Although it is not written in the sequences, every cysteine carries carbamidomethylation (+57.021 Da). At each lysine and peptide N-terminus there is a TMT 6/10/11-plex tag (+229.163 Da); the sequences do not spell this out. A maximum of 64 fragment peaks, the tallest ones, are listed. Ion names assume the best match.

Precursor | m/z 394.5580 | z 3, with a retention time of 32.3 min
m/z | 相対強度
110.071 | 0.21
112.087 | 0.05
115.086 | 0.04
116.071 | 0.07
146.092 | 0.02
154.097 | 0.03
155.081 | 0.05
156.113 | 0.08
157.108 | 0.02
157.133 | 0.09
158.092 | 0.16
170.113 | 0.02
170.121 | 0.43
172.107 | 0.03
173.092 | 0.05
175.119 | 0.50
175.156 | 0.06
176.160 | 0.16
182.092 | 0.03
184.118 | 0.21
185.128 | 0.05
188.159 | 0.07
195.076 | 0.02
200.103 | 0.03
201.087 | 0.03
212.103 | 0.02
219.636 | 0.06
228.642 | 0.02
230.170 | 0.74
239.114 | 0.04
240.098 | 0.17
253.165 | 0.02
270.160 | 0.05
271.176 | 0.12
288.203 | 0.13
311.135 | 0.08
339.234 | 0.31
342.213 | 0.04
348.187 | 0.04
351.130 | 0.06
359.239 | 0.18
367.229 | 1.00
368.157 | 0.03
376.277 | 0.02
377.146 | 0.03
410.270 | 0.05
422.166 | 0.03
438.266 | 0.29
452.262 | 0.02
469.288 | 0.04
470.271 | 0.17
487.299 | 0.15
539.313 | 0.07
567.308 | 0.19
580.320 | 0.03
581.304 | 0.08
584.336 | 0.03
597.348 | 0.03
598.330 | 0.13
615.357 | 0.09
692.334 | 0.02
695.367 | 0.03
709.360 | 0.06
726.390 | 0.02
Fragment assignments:
y1	175.119
y2	288.203
y3	359.239
y4	487.299
y5	615.357
b1	367.229
b1++	184.118
b2	438.266
b2++	219.636
b3	567.308
b4	695.367
b4++	348.187
y1-H2O	157.108
y1-NH3	158.092
y2-NH3	271.176
y3-NH3	342.213
y4-H2O	469.288
y4-NH3	470.271
y5-NH3	598.330
y6-H2O	726.390
a1	339.234
a2	410.270
a3	539.313
internal AL-CO	157.133
internal QA-CO	172.107
internal AE-CO	173.092
internal AL	185.128
internal QA	200.103
internal AE	201.087
imm H	110.071
imm R-NH3	112.087
intact tag	230.170
Peptide matches:
1. HAEQQALR [high]
Mods: only the fixed ones
Calculated monoisotopic mass: 1180.6516 Da
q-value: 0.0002
Species: Homo sapiens

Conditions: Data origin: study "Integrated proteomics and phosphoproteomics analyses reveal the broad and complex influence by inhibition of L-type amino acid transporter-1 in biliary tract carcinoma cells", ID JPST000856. The material is from Homo sapiens. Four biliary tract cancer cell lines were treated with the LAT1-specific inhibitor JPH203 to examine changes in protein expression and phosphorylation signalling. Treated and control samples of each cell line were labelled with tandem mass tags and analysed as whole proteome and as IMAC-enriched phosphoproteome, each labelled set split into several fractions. Conditions of this sample: strain: KKU-100; material: biliary tract cancer cells; extract: whole proteome. Protease: trypsin. The instrument was Q Exactive.